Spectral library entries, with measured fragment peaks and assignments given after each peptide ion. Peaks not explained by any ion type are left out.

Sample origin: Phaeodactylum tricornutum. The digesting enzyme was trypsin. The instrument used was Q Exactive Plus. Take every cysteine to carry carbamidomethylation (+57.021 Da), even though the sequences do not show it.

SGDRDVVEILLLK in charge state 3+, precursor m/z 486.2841
(630.280 999) "b6", (531.213 792) "b5"
(260.195 596) "y2", (147.112 494) "y1"
(129.102 485) "y1-H2O", (602.284 467) "a6"
(356.215 346) "internal-EIL", (728.485 286) "y6"
(729.349 274) "b7", (858.389 249) "b8"
(373.278 240) "y3", (130.086 235) "y1-NH3"
(102.055 213) "imm E", (599.448 196) "y5"
(701.354 153) "a7", (338.205 130) "internal-EIL-H2O"
(469.298 129) "internal-EILL", (266.110 121) "b5 2+"
Confidence in the match: secure

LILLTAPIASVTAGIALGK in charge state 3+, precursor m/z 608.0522
(199.180 999) "a2", (227.174 663) "b2"
(730.445 532) "y8", (558.358 434) "y6"
(629.398 332) "y7", (204.134 311) "y2"
(183.149 296) "internal-PI-CO", (388.253 294) "y4"
(317.217 288) "y3", (340.258 235) "b3"
(129.102 209) "y1-H2O", (282.180 185) "internal-API"
(242.149 184) "internal-AGI", (916.544 178) "y10"
(201.123 175) "internal-VT", (625.424 155) "b6"
(147.112 155) "y1", (987.580 150) "y11"
(829.516 144) "y9", (211.144 135) "internal-PI"
(1197.712 80) "y13", (171.112 69) "internal-GI"
(186.123 62) "y2-H2O", (143.117 62) "internal-GI-CO"
Confidence in the match: secure